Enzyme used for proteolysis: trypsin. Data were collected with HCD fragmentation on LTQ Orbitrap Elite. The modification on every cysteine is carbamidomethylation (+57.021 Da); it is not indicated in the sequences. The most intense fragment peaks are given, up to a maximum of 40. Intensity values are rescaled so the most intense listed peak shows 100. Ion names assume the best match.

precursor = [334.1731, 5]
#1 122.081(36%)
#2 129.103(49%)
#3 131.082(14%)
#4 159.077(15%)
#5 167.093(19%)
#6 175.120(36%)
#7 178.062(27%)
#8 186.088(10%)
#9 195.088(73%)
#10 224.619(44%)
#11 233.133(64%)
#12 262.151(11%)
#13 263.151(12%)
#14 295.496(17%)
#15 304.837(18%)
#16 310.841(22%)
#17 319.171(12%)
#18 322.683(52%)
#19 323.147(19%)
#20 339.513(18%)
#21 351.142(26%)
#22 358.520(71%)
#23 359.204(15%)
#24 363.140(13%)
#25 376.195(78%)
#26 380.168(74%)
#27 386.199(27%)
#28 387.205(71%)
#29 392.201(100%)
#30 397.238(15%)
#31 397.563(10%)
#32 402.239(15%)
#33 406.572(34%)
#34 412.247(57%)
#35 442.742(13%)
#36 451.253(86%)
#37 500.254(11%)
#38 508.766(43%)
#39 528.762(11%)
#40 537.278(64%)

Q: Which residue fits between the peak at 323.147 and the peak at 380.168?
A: Observed 57.021, residue mass 57.021, matched to glycine (G).

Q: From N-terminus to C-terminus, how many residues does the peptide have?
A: Its length is 15 residues.

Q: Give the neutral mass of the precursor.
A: Computed: 1665.829 Da. Method: (m/z − 1.00728) × 5.

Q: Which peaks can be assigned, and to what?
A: 175.120 y1 | 322.683 y5++ | 387.205 y6++ | 451.253 y7++ | 508.766 y8++ | 339.513 y8+++ | 537.278 y9++ | 358.520 y9+++ | 392.201 y10+++ | 195.088 b2 | 323.147 b3 | 380.168 b4 | 442.742 y7-NH3++ | 500.254 y8-NH3++ | 528.762 y9-NH3++ | 363.140 b4-NH3 | 167.093 a2 | 131.082 int. TG-CO | 159.077 int. TG | 186.088 int. QG

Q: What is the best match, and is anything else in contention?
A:
1) GHQGITGDKEGQQRR (confidence 0.99)

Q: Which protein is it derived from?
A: Nonsense-mediated mRNA decay factor SMG7 (Smg7, Q5RJH6), residues 438 to 452.

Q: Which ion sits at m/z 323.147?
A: m/z 323.147 = b3; the first 3 residues (GHQ), charge 1+.